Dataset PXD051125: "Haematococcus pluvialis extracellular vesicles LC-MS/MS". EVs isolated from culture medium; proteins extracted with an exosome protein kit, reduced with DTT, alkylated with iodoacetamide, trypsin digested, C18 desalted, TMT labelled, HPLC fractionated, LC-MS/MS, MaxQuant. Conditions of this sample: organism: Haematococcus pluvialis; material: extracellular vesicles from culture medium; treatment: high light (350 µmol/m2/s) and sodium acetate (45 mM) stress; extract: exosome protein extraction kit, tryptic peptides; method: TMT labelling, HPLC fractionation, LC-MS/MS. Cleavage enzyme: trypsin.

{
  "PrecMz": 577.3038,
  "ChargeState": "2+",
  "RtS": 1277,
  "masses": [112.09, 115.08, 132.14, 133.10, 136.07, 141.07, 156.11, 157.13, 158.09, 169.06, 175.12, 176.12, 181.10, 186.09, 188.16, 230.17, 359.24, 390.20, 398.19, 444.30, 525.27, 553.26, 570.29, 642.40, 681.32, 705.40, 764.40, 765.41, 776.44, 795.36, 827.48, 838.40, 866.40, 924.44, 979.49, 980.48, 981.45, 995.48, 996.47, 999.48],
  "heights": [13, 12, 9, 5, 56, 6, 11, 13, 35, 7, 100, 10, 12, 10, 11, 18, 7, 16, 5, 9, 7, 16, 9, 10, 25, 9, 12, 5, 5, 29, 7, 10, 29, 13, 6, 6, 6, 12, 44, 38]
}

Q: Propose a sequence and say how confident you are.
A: (tmt)-C(cam)YQNALR, probability 99%

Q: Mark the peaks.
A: R-NH3 immonium 112.09 | Y immonium 136.07 | y1-NH3 158.09 | y1 175.12 | y1 M+1 176.12 | NA internal 186.09 | whole tag 230.17 | y3 359.24 | b1 390.20 | a2 525.27 | b2 553.26 | b3 681.32 | y6 764.40 | b4 795.36 | a5 838.40 | b5 866.40 | b6 979.49

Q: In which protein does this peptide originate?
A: TPR_REGION domain-containing protein (HaLaN_15631, A0A699ZIZ1, Haematococcus lacustris), residues 105 to 111 (other genes whose proteins hold it: 1).

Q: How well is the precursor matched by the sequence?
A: Theoretical m/z 577.3029; mass error +1.5 ppm.